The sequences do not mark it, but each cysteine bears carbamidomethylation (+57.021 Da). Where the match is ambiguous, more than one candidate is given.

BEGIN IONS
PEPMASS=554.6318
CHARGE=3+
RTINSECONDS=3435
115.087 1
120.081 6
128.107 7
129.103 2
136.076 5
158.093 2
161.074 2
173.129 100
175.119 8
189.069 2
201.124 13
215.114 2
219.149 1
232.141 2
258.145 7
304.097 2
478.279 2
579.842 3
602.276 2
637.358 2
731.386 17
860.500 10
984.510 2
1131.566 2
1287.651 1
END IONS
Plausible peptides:
1. SIGMDAARPSVVFVGR, probability 0.99
Elemental formula: C72H120N22O21S
Calculated mass: 1660.8719 Da
Observed mass: 1660.874 Da
Order taken from the database: S1-I2, A6-R8, P9-V12, F13-V14
Fragment matches:
120.08,imm(F)
158.09,y1-17
161.07,int GM-28
173.13,a2
175.12,y1
189.07,int GM
201.12,b2
215.11,y2-17
232.14,y2
258.15,b3
304.10,int GMD
478.28,y4
579.84,y11^2
637.36,y12^2
731.39,y14^2
860.50,y8

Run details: Sample origin: Microbacterium sp. Sample conditions: strain: HG3. Protease for the digest: trypsin. The spectra were recorded on Q Exactive HF.